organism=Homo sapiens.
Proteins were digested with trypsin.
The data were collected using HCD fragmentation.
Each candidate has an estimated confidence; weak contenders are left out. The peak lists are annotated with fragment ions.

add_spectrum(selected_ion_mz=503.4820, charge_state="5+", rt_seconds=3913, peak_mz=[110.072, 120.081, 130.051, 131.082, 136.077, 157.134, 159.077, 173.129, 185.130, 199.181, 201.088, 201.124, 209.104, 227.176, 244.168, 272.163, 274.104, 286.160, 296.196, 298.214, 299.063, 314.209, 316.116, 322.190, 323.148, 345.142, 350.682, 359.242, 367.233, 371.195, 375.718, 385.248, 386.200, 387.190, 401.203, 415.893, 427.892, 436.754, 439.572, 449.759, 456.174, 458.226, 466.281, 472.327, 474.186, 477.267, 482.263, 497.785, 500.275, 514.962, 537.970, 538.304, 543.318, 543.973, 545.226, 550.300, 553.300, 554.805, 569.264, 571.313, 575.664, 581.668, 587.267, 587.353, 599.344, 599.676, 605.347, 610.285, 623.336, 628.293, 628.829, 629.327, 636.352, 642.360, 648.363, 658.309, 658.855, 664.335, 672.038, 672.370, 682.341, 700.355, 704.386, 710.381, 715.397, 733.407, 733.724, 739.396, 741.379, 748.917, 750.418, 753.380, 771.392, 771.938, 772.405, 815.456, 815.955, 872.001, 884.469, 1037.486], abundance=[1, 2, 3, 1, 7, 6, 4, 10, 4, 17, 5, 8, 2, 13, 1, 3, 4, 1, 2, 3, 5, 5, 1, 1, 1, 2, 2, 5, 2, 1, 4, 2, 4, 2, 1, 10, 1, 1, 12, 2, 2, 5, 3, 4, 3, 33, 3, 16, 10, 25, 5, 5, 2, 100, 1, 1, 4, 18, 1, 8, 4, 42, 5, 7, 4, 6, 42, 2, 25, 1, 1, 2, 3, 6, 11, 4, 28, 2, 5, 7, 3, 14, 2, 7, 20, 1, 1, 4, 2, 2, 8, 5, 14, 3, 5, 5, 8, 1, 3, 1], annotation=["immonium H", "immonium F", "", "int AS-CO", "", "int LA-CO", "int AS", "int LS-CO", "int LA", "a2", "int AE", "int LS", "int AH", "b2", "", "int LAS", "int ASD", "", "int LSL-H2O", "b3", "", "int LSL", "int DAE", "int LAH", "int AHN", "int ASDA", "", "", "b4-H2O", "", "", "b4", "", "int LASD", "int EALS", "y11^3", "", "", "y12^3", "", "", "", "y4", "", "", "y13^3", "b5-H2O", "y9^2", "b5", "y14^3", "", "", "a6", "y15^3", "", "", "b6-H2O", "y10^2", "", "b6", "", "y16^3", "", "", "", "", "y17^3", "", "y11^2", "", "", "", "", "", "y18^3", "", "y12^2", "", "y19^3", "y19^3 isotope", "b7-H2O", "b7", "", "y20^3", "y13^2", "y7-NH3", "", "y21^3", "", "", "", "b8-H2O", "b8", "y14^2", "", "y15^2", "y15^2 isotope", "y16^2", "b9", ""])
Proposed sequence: LLASDAEALSLLAHNPFAGRPPPR
Confidence in the match: 0.99
Modified residues: none | Chemical formula: C113H181N33O32 | Calculated mass: 2512.3550 Da | Bonds covered: 15 of 23 | From protein: Lipase maturation factor 1 (LMF1, Q96S06) | Location: 487-510 | Taxon: Homo sapiens | Residues the ladder does not order: P16-R20, P21-R24